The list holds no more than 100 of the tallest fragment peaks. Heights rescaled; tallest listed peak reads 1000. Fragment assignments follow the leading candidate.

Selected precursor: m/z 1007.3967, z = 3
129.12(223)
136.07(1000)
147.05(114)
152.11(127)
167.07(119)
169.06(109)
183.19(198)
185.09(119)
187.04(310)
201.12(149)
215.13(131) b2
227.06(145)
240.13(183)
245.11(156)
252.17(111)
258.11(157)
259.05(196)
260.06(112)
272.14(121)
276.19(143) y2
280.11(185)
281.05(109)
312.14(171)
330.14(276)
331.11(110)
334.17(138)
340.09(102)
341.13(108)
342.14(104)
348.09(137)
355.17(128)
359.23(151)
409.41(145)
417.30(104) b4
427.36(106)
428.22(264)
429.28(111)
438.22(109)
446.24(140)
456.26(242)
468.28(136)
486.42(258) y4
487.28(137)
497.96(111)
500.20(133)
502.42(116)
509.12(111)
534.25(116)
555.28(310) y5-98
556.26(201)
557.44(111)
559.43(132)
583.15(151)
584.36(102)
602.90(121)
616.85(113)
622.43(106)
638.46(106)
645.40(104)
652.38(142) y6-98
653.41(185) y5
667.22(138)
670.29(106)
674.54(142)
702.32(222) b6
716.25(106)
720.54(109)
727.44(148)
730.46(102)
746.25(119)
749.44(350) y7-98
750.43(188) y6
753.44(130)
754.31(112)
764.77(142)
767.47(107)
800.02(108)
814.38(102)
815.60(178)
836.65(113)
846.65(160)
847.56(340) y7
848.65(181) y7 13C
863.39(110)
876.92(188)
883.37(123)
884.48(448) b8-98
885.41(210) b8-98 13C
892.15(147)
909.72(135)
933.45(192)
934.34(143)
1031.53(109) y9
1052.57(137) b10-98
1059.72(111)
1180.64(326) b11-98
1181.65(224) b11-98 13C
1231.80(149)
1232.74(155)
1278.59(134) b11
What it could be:
* DVSDERLS[Phospho]PAKS[Phospho]PS[Phospho]LS[Phospho]PSPPS[Phospho]PIEK (prob. 0.60)
* DVSDERLS[Phospho]PAKS[Phospho]PS[Phospho]LS[Phospho]PS[Phospho]PPSPIEK (prob. 0.35)
These differ only in where the modification sits.
Protein: Microtubule-associated protein 1B (Map1b, P14873)
Location: 1240-1264
Protein's organism: Mus musculus

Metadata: Taxon: Mus musculus. Spectrometer: Orbitrap Fusion Lumos. Expect fragment mass errors of up to 0.5 m/z.